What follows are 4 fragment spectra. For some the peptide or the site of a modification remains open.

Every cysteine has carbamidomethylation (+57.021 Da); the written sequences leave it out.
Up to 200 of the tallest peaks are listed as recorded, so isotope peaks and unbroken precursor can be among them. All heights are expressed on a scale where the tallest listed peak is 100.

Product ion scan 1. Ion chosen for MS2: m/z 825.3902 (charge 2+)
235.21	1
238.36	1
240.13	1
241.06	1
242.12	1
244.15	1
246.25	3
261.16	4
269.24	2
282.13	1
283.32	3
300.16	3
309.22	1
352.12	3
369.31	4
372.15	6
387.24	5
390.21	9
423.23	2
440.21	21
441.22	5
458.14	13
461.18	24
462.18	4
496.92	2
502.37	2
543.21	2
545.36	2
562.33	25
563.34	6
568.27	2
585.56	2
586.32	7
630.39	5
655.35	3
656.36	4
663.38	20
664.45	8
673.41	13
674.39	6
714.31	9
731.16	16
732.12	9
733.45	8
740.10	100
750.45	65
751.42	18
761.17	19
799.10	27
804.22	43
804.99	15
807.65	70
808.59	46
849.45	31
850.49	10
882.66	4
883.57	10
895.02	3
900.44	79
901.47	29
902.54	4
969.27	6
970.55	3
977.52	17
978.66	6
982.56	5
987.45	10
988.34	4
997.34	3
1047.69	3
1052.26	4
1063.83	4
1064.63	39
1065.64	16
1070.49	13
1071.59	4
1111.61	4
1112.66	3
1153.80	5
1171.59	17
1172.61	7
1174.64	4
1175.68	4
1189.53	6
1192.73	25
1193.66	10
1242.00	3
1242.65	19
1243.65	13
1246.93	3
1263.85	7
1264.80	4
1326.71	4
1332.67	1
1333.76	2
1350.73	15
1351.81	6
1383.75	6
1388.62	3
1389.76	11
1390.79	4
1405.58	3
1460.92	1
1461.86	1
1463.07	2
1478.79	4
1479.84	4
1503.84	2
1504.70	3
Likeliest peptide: (carb)-QQSAQSQVSTTAENK (confidence 85%)
Ion assignments: y2 (261.16) | b2-18 (282.13) | b2 (300.16) | b3-18 (369.31) | y3-18 (372.15) | b3 (387.24) | y3 (390.21) | b4-18 (440.21) | b4 (458.14) | y4 (461.18) | y4+i (462.18) | y5-17 (545.36) | y5 (562.33) | y5+i (563.34) | b5-18 (568.27) | b5 (586.32) | b6-18 (655.35) | b6-17 (656.36) | y6 (663.38) | y6+i (664.45) | b6 (673.41) | b6+i (674.39) | y7-17 (733.45) | y14^2 (740.10) | y7 (750.45) | y7+i (751.42) | y8 (849.45) | y8+i (850.49) | b8 (900.44) | b8+i (901.47) | b9-17 (970.55) | y9 (977.52) | y9+i (978.66) | b9 (987.45) | b9+i (988.34) | y10 (1064.63) | y10+i (1065.64) | b10-18 (1070.49) | b11-18 (1171.59) | y11-18 (1174.64) | y11-17 (1175.68) | b11 (1189.53) | y11 (1192.73) | y11+i (1193.66) | b12-18 (1242.65) | y13-18 (1332.67) | y13 (1350.73) | y13+i (1351.81) | b13 (1389.76) | b13+i (1390.79) | y14 (1478.79) | y14+i (1479.84) | b14 (1503.84)

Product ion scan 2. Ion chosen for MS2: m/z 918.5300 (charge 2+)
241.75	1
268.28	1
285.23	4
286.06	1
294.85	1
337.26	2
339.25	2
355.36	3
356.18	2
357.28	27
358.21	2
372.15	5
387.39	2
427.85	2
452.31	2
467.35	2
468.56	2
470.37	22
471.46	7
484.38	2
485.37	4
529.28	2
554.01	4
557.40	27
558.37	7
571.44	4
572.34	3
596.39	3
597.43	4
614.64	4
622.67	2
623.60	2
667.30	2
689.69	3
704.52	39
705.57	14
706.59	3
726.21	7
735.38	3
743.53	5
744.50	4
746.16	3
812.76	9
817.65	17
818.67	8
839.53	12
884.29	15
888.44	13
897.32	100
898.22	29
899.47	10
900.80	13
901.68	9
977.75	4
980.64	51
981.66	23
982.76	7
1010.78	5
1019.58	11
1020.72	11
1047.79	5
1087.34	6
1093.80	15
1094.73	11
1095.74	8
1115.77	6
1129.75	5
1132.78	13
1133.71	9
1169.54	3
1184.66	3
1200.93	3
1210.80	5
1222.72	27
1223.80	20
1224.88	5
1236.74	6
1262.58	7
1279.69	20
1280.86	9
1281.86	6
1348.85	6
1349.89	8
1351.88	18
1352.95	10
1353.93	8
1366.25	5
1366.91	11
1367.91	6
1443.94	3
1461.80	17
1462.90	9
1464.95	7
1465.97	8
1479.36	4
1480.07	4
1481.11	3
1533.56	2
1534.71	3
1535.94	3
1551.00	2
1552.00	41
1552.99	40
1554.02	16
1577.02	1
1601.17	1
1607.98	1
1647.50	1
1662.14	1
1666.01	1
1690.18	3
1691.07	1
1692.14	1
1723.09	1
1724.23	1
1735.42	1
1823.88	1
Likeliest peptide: IK(carb)SLEEIYLFSLPIK (confidence 80%); else (carb)-IKSLEEIYLFSLPIK (confidence 5%)
Ion assignments (first sequence): b2-17 (268.28) | b2 (285.23) | y3-18 (339.25) | b3-17 (355.36) | y3 (357.28) | y3+i (358.21) | b3 (372.15) | y4-18 (452.31) | b4-18 (467.35) | y4 (470.37) | y4+i (471.46) | b4 (485.37) | y5 (557.40) | y5+i (558.37) | b5-18 (596.39) | b5-17 (597.43) | y6 (704.52) | y6+i (705.57) | b6 (743.53) | y7 (817.65) | y7+i (818.67) | b7-17 (839.53) | y8 (980.64) | y8+i (981.66) | b8 (1019.58) | y9 (1093.80) | y9+i (1094.73) | b9-17 (1115.77) | b9 (1132.78) | b9+i (1133.71) | y10 (1222.72) | y10+i (1223.80) | b10 (1279.69) | b10+i (1280.86) | b11-18 (1348.85) | b11-17 (1349.89) | y11 (1351.88) | y11+i (1352.95) | b11 (1366.91) | b11+i (1367.91) | b12-18 (1461.80) | y12 (1464.95) | y12+i (1465.97) | b12 (1480.07) | b12+i (1481.11) | y13 (1552.00) | y13+i (1552.99) | b13 (1577.02) | b14 (1690.18) | b14+i (1691.07)

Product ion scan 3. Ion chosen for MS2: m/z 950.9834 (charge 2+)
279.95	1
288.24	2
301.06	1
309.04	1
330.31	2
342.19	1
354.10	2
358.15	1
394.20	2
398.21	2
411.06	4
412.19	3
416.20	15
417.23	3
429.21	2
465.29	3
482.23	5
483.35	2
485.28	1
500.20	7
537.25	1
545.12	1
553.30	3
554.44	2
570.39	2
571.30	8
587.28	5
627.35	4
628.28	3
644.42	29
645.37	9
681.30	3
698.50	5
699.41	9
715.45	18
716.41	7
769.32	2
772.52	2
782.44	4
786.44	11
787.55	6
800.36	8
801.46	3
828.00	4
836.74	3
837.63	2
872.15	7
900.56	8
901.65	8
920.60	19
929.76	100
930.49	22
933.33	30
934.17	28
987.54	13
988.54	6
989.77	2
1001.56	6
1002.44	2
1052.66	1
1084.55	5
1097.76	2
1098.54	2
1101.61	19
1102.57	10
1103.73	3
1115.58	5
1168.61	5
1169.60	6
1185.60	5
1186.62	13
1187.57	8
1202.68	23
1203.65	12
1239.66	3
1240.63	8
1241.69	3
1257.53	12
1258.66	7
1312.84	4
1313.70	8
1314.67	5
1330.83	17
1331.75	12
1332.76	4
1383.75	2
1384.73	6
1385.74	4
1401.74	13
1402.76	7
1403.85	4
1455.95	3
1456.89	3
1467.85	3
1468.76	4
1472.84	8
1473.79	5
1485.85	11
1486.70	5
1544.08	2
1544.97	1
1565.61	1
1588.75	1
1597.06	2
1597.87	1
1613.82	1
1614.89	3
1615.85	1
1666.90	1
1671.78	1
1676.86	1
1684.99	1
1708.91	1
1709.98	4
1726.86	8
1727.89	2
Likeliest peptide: SAAQAAAQTNSNAAGK(carb)QLR (confidence 90%)
Ion assignments: y2 (288.24) | y3 (416.20) | y3+i (417.23) | b6-18 (482.23) | b6 (500.20) | b7-18 (553.30) | y4-17 (570.39) | b7 (571.30) | y4 (587.28) | y5-17 (627.35) | y5 (644.42) | y5+i (645.37) | b8-18 (681.30) | y6-17 (698.50) | b8 (699.41) | y6 (715.45) | y6+i (716.41) | b9-18 (782.44) | y7 (786.44) | y7+i (787.55) | b9 (800.36) | b9+i (801.46) | y17^2 (872.15) | y8 (900.56) | y9 (987.54) | y9+i (988.54) | b11 (1001.56) | b11+i (1002.44) | y10-17 (1084.55) | b12-17 (1098.54) | y10 (1101.61) | y10+i (1102.57) | b12 (1115.58) | b13-18 (1168.61) | b13-17 (1169.60) | y11-17 (1185.60) | b13 (1186.62) | b13+i (1187.57) | y11 (1202.68) | y11+i (1203.65) | b14-18 (1239.66) | b14-17 (1240.63) | b14-17+i (1241.69) | b14 (1257.53) | b14+i (1258.66) | y12-17 (1313.70) | b15 (1314.67) | y12 (1330.83) | y12+i (1331.75) | y13-18 (1383.75) | y13-17 (1384.73) | y13-17+i (1385.74) | y13 (1401.74) | y13+i (1402.76) | b16-18 (1467.85) | b16-17 (1468.76) | y14 (1472.84) | y14+i (1473.79) | b16 (1485.85) | b16+i (1486.70) | b17 (1613.82) | b18-18 (1708.91) | b18-17 (1709.98) | b18 (1726.86) | b18+i (1727.89)

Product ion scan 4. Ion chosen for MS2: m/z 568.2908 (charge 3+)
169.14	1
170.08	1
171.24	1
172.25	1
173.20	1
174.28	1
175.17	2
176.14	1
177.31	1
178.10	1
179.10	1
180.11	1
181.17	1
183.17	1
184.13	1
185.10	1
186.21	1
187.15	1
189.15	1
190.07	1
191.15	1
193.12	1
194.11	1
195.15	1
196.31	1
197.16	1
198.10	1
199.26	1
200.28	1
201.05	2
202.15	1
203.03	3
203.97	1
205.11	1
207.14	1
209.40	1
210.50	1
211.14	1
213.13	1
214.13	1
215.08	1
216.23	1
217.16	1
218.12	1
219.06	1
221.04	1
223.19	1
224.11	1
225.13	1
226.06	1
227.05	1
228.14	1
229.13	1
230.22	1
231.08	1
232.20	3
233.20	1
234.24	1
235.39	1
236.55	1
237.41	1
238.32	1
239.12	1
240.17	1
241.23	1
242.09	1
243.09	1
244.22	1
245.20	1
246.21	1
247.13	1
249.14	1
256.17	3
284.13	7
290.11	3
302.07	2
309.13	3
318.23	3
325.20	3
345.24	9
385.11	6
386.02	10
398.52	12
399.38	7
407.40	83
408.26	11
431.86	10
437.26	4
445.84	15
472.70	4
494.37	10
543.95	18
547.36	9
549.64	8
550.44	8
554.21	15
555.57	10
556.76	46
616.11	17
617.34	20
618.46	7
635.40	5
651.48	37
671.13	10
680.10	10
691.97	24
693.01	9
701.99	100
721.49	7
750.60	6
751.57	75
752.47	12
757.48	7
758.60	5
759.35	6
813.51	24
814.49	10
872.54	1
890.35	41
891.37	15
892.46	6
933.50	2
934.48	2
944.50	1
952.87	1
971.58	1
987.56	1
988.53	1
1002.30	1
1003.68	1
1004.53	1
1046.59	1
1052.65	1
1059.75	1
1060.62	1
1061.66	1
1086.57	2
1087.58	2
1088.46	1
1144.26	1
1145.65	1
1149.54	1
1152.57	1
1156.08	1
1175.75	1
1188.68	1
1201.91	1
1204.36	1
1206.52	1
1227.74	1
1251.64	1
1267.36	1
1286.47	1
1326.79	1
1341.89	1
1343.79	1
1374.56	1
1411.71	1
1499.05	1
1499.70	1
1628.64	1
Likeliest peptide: AEDKEWMPVTK(carb)LGR (confidence 90%)
Ion assignments: b2 (201.05) | y2 (232.20) | y5^2 (309.13) | y3 (345.24) | y7-18^2 (398.52) | y7^2 (407.40) | b7^2 (445.84) | y8^2 (472.70) | b8^2 (494.37) | b9^2 (543.95) | y9-18^2 (556.76) | y5 (617.34) | y5+i (618.46) | b11^2 (680.10) | y12^2 (751.57) | b6 (759.35) | y7 (813.51) | y7+i (814.49) | b7 (890.35) | b7+i (891.37)

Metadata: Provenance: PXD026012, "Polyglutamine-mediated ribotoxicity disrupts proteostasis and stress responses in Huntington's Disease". Species in the dataset: Homo sapiens and Mus musculus. The study asks how polyglutamine-expanded huntingtin disrupts translation, leading to ribosome pausing, collisions and eIF5A depletion in Huntington's disease models. Proteomics was done on isolated polysomes, including RNase-digested polysomes, and on detergent-resistant aggregate fractions from HD mouse brain and cultured cells. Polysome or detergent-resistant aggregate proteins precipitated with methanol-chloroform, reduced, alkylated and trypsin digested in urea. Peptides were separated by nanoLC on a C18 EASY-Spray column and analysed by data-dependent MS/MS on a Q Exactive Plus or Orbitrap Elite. The proteins were cleaved with trypsin. MS2 resolution: low (0.5 m/z tolerance).